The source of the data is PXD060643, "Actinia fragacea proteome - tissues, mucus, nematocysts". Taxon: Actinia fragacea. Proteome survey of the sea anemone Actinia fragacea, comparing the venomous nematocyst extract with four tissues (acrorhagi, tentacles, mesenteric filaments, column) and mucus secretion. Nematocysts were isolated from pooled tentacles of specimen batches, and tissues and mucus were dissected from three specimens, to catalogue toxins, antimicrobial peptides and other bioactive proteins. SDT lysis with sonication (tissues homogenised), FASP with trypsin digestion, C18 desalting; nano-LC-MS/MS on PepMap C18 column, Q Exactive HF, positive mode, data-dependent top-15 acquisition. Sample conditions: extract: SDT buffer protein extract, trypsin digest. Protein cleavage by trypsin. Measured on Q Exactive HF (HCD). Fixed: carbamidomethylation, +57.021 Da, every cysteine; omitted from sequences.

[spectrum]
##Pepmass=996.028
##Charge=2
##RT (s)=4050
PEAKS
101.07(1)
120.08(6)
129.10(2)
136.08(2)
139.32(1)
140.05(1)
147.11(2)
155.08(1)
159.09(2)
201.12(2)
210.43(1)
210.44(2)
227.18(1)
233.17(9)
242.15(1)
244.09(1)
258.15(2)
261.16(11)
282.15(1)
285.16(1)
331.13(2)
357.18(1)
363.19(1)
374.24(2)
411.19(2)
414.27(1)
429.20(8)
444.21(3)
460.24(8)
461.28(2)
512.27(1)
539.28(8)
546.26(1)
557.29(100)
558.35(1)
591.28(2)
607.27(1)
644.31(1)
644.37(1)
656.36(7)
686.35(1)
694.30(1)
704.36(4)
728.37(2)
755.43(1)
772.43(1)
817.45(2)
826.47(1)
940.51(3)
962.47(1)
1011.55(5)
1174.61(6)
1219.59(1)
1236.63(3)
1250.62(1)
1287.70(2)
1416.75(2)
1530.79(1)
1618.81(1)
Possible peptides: {"FLLSDQLYANAVVPPSEK": "almost certain, 99%"}
Mods: none
Explained intensity: 86%
Bond coverage: 14 of 17
Source protein: Prefoldin subunit 3 (LOC116286305, A0A6P8H7D5)
Protein positions: 112-129
Order not shown by the fragments: F1-L2, D5-Q6, S16-E17
Ion assignments:
147.11  y_1
363.19  y_3
460.24  y_4
557.29  y_5
656.36  y_6
755.43  y_7
826.47  y_8
940.51  y_9
1011.55  y_10
1174.61  y_11
1287.70  y_12
1530.79  y_14
261.16  b_2
374.24  b_3
461.28  b_4
704.36  b_6
817.45  b_7
1236.63  b_11
129.10  y_1-H2O
258.15  y_2-H2O
539.28  y_5-H2O
686.35  b_6-H2O
1219.59  b_11-NH3
1416.75  b_13-H2O
233.17  a_2
201.12  internal LS
227.18  internal LL
242.15  internal QL
244.09  internal DQ
282.15  internal PPS
285.16  internal NAV
331.13  internal SDQ
357.18  internal DQL
411.19  internal PPSE
444.21  internal LSDQ
101.07  imm. Q
120.08  imm. F
136.08  imm. Y